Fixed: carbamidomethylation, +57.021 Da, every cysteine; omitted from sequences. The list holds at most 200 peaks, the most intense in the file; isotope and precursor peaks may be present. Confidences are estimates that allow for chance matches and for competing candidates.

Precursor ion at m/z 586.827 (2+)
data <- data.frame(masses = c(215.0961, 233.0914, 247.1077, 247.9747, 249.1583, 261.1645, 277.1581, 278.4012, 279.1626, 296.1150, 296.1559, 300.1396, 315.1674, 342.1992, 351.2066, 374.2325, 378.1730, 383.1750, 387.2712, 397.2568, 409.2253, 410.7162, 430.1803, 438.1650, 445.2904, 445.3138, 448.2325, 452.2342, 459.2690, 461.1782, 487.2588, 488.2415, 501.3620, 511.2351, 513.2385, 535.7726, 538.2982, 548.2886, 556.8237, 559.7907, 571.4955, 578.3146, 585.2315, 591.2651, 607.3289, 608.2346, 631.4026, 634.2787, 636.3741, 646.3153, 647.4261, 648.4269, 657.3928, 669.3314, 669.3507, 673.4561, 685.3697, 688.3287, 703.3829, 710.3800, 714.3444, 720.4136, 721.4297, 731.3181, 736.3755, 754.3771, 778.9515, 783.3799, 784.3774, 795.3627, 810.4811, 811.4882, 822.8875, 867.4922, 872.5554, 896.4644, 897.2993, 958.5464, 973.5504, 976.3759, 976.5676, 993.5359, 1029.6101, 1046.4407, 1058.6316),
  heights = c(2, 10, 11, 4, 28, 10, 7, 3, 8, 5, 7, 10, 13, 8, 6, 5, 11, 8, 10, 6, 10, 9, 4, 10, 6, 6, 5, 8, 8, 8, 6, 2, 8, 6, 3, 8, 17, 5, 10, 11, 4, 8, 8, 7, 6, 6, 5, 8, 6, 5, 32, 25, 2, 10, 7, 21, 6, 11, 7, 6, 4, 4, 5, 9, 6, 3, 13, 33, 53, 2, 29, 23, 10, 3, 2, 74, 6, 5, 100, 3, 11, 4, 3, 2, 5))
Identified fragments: 387.2712 is y_3 +LVR | 647.4261 is y_5 +FI | 810.4811 is y_6 +Y | 973.5504 is y_7 +Y | 578.3146 is p-17^2 | 648.4269 is y_5 iso1 | 811.4882 is y_6 iso1
Sequence: AQYYFILVR
Conf.: 0.98
Mods: none
Molecular formula: C58H85N13O13
Share of listed intensity explained: 24%
Protein: RagB/SusD domain-containing protein (SAMN05444388_1265, A0A1M5W8Y5)
Residues: 146-154
Protein's organism: Flavobacterium johnsoniae
Observed mass: 1171.639 Da
Order not shown by the fragments: A1-Q2, F5-I6, L7-R9

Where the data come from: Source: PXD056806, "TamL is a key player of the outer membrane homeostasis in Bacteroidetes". Sample source (organism): Flavobacterium johnsoniae. Sample details: medium: CYE medium. Proteolytic enzyme: trypsin. Acquisition was done on timsTOF Pro.